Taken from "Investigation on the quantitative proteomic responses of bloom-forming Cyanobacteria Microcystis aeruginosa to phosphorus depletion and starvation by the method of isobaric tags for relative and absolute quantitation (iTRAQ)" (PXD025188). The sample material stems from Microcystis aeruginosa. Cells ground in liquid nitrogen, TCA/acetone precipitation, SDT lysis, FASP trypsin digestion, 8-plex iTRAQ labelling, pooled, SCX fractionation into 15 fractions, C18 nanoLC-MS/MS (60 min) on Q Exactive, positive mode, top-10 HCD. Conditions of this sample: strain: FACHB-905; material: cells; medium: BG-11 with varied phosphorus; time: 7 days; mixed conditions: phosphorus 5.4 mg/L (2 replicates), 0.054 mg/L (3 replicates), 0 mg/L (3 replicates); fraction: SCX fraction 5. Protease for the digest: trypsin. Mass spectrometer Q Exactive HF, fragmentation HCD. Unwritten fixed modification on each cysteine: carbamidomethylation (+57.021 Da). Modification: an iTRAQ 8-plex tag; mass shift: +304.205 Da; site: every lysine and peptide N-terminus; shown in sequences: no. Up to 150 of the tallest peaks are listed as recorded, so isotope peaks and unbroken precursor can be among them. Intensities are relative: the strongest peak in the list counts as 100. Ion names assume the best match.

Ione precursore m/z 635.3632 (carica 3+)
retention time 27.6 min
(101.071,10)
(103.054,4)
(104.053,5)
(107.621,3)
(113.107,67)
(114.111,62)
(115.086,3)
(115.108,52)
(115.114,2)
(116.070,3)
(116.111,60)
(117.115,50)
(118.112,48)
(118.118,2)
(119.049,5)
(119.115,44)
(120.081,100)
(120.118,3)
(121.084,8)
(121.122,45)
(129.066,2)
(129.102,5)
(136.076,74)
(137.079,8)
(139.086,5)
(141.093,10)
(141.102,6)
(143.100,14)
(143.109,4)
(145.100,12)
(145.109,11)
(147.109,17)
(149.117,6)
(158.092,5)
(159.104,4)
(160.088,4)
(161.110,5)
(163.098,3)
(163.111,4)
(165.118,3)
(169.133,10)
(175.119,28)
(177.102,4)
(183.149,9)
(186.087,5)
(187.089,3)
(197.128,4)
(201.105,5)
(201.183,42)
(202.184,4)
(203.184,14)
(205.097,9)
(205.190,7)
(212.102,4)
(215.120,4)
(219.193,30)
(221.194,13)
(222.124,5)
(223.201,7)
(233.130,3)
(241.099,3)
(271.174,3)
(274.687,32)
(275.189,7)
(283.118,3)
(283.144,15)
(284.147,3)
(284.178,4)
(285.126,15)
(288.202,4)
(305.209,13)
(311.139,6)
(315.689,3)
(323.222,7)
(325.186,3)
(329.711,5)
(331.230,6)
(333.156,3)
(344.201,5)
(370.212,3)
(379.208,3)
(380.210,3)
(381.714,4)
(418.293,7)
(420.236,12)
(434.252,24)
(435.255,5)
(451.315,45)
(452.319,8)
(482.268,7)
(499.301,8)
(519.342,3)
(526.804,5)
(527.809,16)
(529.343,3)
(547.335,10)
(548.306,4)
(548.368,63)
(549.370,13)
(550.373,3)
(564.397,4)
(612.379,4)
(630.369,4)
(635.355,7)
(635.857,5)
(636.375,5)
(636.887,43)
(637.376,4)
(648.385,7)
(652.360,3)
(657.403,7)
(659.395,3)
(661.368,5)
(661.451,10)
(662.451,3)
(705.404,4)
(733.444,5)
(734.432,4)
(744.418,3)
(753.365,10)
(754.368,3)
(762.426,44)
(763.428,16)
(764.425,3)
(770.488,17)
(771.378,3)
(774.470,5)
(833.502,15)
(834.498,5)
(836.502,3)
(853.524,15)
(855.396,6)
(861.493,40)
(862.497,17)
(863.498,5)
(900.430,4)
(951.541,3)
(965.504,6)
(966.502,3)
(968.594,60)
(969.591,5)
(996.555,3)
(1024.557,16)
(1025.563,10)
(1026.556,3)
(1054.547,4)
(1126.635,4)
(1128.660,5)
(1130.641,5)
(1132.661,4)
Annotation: 451.315: y1 +K; 548.368: y2 +P; 274.687: y2++; 733.444: y4 +GQ; 434.252: b1 +E; 547.335: b2 +L; 648.385: b3 +T; 705.404: b4 +G; 762.426: b5 +G; 861.493: b6 +V; 1024.557: b7 +Y; 659.395: y3-NH3; 630.369: b3-H2O; 744.418: b5-H2O; 519.342: a2; 734.432: a5; 833.502: a6; 996.555: a7; 635.355: precursor+++; 333.156: int(FGQ); 101.071: immonium Q; 136.076: immonium Y; 305.209: whole tag; 113.107: tag reporter; 114.111: tag reporter; 115.108: tag reporter; 115.114: tag reporter; 116.111: tag reporter; 117.115: tag reporter; 118.112: tag reporter; 118.118: tag reporter; 119.115: tag reporter; 120.118: tag reporter; 121.122: tag reporter; 137.079: immonium Y iso1; 275.189: y2++ iso1; 435.255: b1 iso1; 452.319: y1 iso1; 549.370: y2 iso1; 550.373: y2 iso2; 763.428: b5 iso1; 764.425: b5 iso2; 834.498: a6 iso1; 862.497: b6 iso1; 863.498: b6 iso2; 1025.563: b7 iso1
What it could be:
1. ELTGGVYFGQPK (0.99)
Modified residues: only the fixed ones
Precursor mass error: +0.7 ppm
Bonds covered: 10 of 11
Taxon: Microcystis aeruginosa
Measured neutral mass: 1903.068 Da
Order taken from the database: G9-Q10